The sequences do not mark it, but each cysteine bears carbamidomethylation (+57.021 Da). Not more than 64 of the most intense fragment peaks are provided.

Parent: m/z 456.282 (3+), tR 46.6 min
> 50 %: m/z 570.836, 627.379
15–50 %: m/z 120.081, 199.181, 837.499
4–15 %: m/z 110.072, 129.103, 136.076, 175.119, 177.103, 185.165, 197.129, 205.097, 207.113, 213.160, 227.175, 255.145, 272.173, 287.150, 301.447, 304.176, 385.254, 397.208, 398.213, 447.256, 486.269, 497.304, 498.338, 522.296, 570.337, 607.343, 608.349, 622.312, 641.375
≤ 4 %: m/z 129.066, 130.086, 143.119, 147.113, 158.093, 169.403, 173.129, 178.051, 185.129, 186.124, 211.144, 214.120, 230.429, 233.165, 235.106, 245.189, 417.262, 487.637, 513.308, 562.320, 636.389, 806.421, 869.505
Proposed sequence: ILFRPVAGQLPR
P(correct): 99%
Could also be: none
PTMs: none
Monoisotopic mass: 1365.8245 Da
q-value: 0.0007
From protein: Prohibitin 1 isoform X1 (phb, A0AC58IDC6)
Location: 93-104
Observed mass: 1365.824 Da
Order not shown by the fragments: P5-V6
Annotation:
y10^2: 570.836
y11^2: 627.379
a2: 199.181
y8: 837.499
Imm-F: 120.081
y1: 175.119
y2-NH3: 255.145
b2: 227.175
y2: 272.173
y5: 570.337
int(FR): 304.176
y6: 641.375
y3: 385.254
int(PV): 197.129
y9^2: 497.304
y10-NH3^2: 562.320
int(LFR): 417.262
int(LP): 211.144
y4: 513.308
int(AG): 129.066
y1-NH3: 158.093

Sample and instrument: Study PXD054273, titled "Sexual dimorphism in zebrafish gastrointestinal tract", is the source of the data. Organism(s): Danio rerio. The sample: material: gastrointestinal tract. Protease used: trypsin. Acquired on Q Exactive HF with HCD.